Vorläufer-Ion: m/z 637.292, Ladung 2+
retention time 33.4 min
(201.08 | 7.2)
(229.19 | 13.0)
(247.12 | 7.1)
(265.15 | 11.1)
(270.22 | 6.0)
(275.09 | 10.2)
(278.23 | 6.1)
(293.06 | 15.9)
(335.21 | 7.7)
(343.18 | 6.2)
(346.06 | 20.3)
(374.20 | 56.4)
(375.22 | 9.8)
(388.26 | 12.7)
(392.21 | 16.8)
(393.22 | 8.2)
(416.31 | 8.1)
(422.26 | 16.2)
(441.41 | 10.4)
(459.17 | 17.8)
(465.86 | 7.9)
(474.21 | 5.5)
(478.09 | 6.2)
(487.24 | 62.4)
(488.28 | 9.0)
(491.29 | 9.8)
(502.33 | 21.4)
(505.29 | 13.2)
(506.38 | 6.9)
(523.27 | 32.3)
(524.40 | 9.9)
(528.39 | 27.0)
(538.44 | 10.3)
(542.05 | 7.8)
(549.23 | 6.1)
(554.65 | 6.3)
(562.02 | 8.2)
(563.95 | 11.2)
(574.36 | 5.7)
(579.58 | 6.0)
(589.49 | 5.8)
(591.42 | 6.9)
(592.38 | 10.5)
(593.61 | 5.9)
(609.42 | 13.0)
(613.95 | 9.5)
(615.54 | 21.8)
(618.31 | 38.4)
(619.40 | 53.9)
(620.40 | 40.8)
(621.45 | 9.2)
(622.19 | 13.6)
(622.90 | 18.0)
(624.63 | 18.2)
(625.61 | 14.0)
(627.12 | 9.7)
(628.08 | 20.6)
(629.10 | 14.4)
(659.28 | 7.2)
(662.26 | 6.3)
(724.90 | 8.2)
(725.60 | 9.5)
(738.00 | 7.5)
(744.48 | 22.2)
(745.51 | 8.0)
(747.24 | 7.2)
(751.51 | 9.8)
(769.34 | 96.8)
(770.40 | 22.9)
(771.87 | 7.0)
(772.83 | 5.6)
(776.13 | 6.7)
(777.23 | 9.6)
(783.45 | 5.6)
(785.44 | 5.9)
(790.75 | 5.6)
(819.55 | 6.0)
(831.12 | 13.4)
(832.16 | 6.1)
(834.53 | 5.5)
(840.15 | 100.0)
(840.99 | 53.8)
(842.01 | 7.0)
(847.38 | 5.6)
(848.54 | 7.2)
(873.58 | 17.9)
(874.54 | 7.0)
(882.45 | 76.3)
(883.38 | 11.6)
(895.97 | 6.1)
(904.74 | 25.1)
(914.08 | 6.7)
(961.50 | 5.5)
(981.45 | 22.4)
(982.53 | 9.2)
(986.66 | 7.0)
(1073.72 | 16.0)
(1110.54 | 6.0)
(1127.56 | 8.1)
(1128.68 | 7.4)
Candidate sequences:
#1 EYVLMDTSGMK 99%
Modified residues: none | Molecular formula: C54H88N12O19S2 | Calculated mass: 1272.5730 Da | Share of listed intensity explained: 37% | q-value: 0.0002 | Protein: Uncharacterized protein (Tb09.211.0950, Q38E61) | Protein's organism: Trypanosoma brucei | Residues the ladder does not order: E1-Y2, M5-D6, M10-K11
Fragment matches:
a(2)	265.15
b(2)-H2O	275.09
y(2)	278.23
b(2)	293.06
y(3)	335.21
b(3)-H2O	374.20
b(3)-H2O M+1	375.22
b(3)	392.21
y(4)	422.26
b(4)-H2O	487.24
b(4)-H2O M+1	488.28
y(9)++	491.29
b(4)	505.29
y(5)	523.27
y(5) M+1	524.40
b(5)-H2O	618.31
y(7)	769.34
y(7) M+1	770.40
b(7)-H2O	834.53
y(8)	882.45
y(8) M+1	883.38
y(9)	981.45
y(9) M+1	982.53
b(10) or y(10)-NH3	1127.56

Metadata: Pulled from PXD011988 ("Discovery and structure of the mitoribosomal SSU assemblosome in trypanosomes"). Organism: Trypanosoma brucei brucei TREU927. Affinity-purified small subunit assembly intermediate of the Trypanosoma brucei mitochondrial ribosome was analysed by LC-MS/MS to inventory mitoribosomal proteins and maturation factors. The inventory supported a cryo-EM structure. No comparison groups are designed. The digesting enzyme was trypsin. Spectra from LTQ Orbitrap Elite. MS2 resolution: low (0.5 m/z tolerance).